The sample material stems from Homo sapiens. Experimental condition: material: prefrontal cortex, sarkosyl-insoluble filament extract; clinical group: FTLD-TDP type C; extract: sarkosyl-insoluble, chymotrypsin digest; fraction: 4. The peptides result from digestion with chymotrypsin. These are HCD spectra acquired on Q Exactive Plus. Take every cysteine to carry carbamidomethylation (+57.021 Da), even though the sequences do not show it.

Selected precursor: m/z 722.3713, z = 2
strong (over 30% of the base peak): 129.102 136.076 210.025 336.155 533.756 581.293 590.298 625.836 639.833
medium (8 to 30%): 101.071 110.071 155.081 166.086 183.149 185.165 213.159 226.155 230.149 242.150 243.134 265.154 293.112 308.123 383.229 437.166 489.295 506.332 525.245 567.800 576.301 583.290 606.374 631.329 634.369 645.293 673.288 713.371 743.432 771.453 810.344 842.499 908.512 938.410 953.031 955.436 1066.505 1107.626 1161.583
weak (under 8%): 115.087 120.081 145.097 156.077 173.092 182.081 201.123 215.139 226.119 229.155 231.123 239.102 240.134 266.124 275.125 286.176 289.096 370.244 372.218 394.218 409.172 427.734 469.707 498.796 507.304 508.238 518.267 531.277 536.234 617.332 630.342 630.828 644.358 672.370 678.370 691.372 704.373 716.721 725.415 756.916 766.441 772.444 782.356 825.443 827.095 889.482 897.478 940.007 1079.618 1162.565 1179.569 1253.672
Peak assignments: 166.09 is y1, 265.15 is y2, 506.33 is y4, 771.45 is y6, 908.51 is y7, 308.12 is b3, 437.17 is b4, 536.23 is b5, 673.29 is b6, 810.34 is b7, 938.41 is b8, 469.71 is b8^2, 1066.51 is b9, 533.76 is b9^2, 590.30 is b10^2, 639.83 is b11^2, 525.25 is b9-NH3^2, 1161.58 is b10-H2O, 1162.57 is b10-NH3, 581.29 is b10-H2O^2, 630.83 is b11-H2O^2, 409.17 is a4, 508.24 is a5, 645.29 is a6, 782.36 is a7, 713.37 is precursor-H2O^2, 185.17 is internal LV-CO, 213.16 is internal LV, 266.12 is internal HQ, 275.13 is internal HH, 293.11 is internal YE, 370.24 is internal QKL, 394.22 is internal HQK, 507.30 is internal HQKL, 531.28 is internal HHQK, 101.07 is Q immonium, 110.07 is H immonium, 120.08 is F immonium, 136.08 is Y immonium, 631.33 is b11-H2O^2+i
Top hit: SGYEVHHQKLVF
Chance of being right: 99%
Modifications: none
Share of listed intensity explained: 54%
Bonds covered: 9 of 11
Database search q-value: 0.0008
Protein match: Amyloid-beta precursor protein (APP, P05067)
Position in protein: 679-690
Specificity: one end was not made by the enzyme
Order not fixed by the main ion series: S1-Y3